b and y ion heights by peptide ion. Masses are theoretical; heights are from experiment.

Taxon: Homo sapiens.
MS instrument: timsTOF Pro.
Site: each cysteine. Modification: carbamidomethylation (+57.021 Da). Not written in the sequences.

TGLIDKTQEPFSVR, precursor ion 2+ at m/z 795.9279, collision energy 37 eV
272.160 76% (b3), 385.245 60% (b4), 500.271 71% (b5), 605.341 51% (y5), 628.366 50% (b6)
729.414 100% (b7), 734.383 54% (y6), 862.442 51% (y7), 963.489 45% (y8), 986.515 59% (b9)
1091.584 41% (y9), 1206.611 19% (y10)

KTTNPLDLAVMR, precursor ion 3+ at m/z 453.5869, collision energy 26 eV
306.159 57% (y2), 405.228 44% (y3), 442.248 5% (b8²⁺), 445.241 99% (b4), 476.265 100% (y4)
542.293 62% (b5), 589.349 70% (y5), 704.376 78% (y6), 770.404 49% (b7)

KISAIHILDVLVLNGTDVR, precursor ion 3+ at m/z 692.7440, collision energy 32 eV
274.187 100% (y2), 325.703 74% (b6²⁺), 382.245 88% (b7²⁺), 437.243 58% (y8²⁺), 490.262 42% (y4)
496.300 78% (b9²⁺), 513.340 54% (b5), 545.835 63% (b10²⁺), 547.283 27% (y5), 602.377 46% (b11²⁺)
650.398 63% (b6), 651.911 73% (b12²⁺), 661.326 73% (y6), 708.453 58% (b13²⁺), 763.482 30% (b7)
774.410 67% (y7), 782.446 45% (y14²⁺), 873.479 32% (y8), 876.567 40% (b8), 918.023 50% (y17²⁺)
974.565 31% (y18²⁺), 986.563 48% (y9), 991.594 21% (b9), 1313.742 36% (y12)

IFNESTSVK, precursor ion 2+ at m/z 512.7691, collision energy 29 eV
261.160 43% (b2), 333.213 35% (y3), 375.203 34% (b3), 434.261 65% (y4), 521.293 30% (y5)
591.277 32% (b5), 650.336 34% (y6), 764.378 43% (y7), 911.447 100% (y8)

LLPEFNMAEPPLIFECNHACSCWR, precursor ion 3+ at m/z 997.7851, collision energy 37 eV
453.271 82% (b4), 521.229 52% (y3), 600.339 38% (b5), 608.261 30% (y4), 714.382 78% (b6)
763.790 80% (y11²⁺), 768.292 39% (y5), 820.332 100% (y12²⁺), 839.329 51% (y6), 845.423 29% (b7)
876.874 35% (y13²⁺), 916.460 14% (b8), 925.400 74% (y14²⁺), 973.927 55% (y15²⁺), 1038.448 48% (y16²⁺)
1045.502 55% (b9), 1073.966 98% (y17²⁺), 1090.431 62% (y8), 1139.487 50% (y18²⁺), 1196.508 60% (y19²⁺)

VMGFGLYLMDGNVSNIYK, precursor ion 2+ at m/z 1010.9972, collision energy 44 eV
288.138 55% (b3), 310.176 77% (y2), 423.260 34% (y3), 537.303 100% (y4), 605.312 38% (b6)
624.335 34% (y5), 768.375 72% (b7), 837.446 78% (y7), 881.459 51% (b8), 894.468 28% (y8)
1009.495 38% (y9), 1012.499 14% (b9), 1140.535 57% (y10), 1253.620 40% (y11), 1416.683 32% (y12)

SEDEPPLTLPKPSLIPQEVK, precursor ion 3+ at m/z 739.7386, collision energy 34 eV
217.082 35% (b2), 332.109 42% (b3), 461.151 58% (b4), 505.798 35% (y9²⁺), 558.204 43% (b5)
600.335 41% (y5), 618.372 66% (y11²⁺), 674.914 48% (y12²⁺), 713.419 67% (y6), 725.437 94% (y13²⁺)
768.341 11% (b7), 826.503 26% (y7), 830.506 71% (y15²⁺), 869.389 23% (b8), 879.032 100% (y16²⁺)
913.535 29% (y8), 943.554 53% (y17²⁺), 982.473 24% (b9), 1001.067 36% (y18²⁺), 1010.588 19% (y9)
1138.683 11% (y10), 1235.736 16% (y11), 1348.820 31% (y12)

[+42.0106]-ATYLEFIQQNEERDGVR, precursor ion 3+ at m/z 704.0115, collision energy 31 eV
331.209 61% (y3), 378.166 28% (b3), 491.250 74% (b4), 551.765 76% (y9²⁺), 615.795 100% (y10²⁺)
620.293 32% (b5), 731.379 42% (y6), 745.871 53% (y12²⁺), 810.392 52% (y13²⁺), 866.934 56% (y14²⁺)

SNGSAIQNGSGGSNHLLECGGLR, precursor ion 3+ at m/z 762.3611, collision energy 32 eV
346.136 25% (b4), 402.246 22% (y4), 417.173 39% (b5), 527.777 31% (y9²⁺), 530.257 23% (b6)
562.277 12% (y5), 628.314 23% (y11²⁺), 658.315 8% (b7), 691.319 53% (y6), 757.362 100% (y15²⁺)
772.358 29% (b8), 804.403 21% (y7), 814.384 36% (y16²⁺), 862.403 10% (b18²⁺), 878.413 42% (y17²⁺)
934.955 32% (y18²⁺), 970.474 33% (y19²⁺), 999.440 37% (b21²⁺), 1030.455 28% (b12), 1042.500 26% (y21²⁺)
1054.546 35% (y9)

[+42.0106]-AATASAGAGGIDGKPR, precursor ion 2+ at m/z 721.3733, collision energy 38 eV
272.172 75% (y2), 286.140 6% (b3), 357.177 82% (b4), 444.209 62% (b5), 457.288 59% (y4)
572.267 53% (b7), 572.315 60% (y5), 643.305 53% (b8), 742.421 69% (y7), 757.348 38% (b10)
799.442 97% (y8), 870.479 15% (y9), 927.501 100% (y10), 998.538 49% (y11), 1085.570 50% (y12)
1156.607 28% (y13), 1257.655 31% (y14)

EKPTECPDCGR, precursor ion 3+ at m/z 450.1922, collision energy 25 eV
456.245 98% (b4), 479.203 59% (b8²⁺), 507.198 87% (y4), 546.216 53% (y9²⁺), 604.251 93% (y5)
745.319 41% (b6), 764.281 32% (y6), 893.324 100% (y7)

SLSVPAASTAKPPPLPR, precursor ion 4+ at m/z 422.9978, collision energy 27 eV
290.184 26% (y5²⁺), 338.711 30% (y6²⁺), 385.256 37% (y3), 482.309 30% (y4), 555.314 3% (b6)
579.361 26% (y5), 676.414 100% (y6), 1063.626 3% (y10)

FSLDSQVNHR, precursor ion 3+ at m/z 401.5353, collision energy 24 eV
312.178 53% (y2), 426.221 42% (y3), 428.207 53% (y7²⁺), 484.749 51% (y8²⁺), 525.289 61% (y4)
528.265 67% (y9²⁺), 653.348 12% (y5), 740.380 100% (y6), 855.407 59% (y7), 968.491 32% (y8)